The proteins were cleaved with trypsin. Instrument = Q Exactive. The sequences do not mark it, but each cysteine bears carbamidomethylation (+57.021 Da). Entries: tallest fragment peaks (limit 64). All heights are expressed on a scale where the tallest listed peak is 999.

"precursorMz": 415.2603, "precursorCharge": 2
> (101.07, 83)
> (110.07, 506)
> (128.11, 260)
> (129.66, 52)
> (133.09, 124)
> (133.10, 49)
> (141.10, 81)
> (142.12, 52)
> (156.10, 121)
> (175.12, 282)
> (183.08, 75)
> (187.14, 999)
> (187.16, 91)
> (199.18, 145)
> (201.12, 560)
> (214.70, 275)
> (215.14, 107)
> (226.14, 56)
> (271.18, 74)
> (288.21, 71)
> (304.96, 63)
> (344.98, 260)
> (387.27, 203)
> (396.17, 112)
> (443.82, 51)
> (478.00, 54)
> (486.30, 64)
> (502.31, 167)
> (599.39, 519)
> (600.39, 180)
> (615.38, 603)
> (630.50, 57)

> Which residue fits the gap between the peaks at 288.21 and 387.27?
The two peaks differ by 99.06; this matches valine (V), residue mass 99.07.

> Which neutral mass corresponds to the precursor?
The m/z less the proton mass (1.00728), all multiplied by 2, is 828.506 Da.

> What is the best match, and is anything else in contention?
TILDVIR (confidence 99%)

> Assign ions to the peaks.
a2 at 187.14, y5 at 615.38, y1 at 175.12, y3 at 387.27, y4 at 502.31, b2 at 215.14, y2-NH3 at 271.18, y2 at 288.21

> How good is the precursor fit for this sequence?
Calculation gives m/z 415.2607, hence an error of -1.0 ppm.